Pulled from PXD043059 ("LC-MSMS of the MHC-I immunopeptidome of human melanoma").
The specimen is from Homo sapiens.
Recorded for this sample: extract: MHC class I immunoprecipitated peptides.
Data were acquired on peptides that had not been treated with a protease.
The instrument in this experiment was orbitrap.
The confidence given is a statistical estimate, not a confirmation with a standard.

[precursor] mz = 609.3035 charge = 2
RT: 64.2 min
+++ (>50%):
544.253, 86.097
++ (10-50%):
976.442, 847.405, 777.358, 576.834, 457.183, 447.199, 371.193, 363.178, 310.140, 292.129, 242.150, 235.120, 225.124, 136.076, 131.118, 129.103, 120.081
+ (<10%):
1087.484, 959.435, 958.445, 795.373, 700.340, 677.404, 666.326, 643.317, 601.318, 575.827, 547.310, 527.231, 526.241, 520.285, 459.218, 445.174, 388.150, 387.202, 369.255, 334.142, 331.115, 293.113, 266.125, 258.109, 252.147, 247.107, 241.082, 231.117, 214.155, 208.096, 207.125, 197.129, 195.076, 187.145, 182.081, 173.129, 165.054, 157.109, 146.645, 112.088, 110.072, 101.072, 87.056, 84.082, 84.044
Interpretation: LQEFGVPHQY
Probability: 0.99
Modified residues: none
Formula: C57H80N14O16
Calculated monoisotopic mass: 1216.5877 Da
Intensity explained: 75%
Bonds covered: 8 of 9
Protein: Protein O-GlcNAcase (OGA, O60502)
Organism: Homo sapiens
Residues the ladder does not order: L1-Q2
Fragment annotation: 182.081 -> y1; 310.140 -> y2; 447.199 -> y3; 544.253 -> y4; 643.317 -> y5; 700.340 -> y6; 847.405 -> y7; 242.150 -> b2; 371.193 -> b3; 292.129 -> y2-H2O; 293.113 -> y2-NH3; 526.241 -> y4-H2O; 527.231 -> y4-NH3; 958.445 -> y8-H2O; 959.435 -> y8-NH3; 1087.484 -> y9-NH3; 225.124 -> b2-NH3; 214.155 -> a2; 197.129 -> internal-VP; 207.125 -> internal-PH-CO; 235.120 -> internal-PH; 258.109 -> internal-QE; 266.125 -> internal-HQ; 334.142 -> internal-EFG; 363.178 -> internal-PHQ; 84.044 -> imm E-H2O; 86.097 -> imm L/I; 101.072 -> imm Q; 110.072 -> imm H; 120.081 -> imm F; 136.076 -> imm Y